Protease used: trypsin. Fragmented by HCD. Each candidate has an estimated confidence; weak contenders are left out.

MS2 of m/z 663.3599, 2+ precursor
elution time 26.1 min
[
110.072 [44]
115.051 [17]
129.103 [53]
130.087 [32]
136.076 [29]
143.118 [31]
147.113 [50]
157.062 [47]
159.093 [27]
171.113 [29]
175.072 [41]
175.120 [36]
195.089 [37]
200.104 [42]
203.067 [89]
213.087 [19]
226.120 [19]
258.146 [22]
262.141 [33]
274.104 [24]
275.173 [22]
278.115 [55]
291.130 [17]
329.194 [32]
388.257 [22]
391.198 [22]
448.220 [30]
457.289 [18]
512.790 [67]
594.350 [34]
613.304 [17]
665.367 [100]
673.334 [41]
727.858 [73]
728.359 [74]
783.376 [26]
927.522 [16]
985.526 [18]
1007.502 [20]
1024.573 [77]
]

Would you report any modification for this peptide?
No, none to report.

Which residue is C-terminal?
Arginine, R.

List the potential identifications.
GIMPGYIHKPGR
P(correct): 99%

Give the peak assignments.
110.072 immonium H; 136.076 immonium Y; 143.118 a2+; 171.113 b2+; 175.120 y1+; 329.194 y3+; 457.289 y4+; 512.790 y9++; 594.350 y5+; 927.522 y8+; 1024.573 y9+

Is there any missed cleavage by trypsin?
Zero missed sites.

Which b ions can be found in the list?
b2.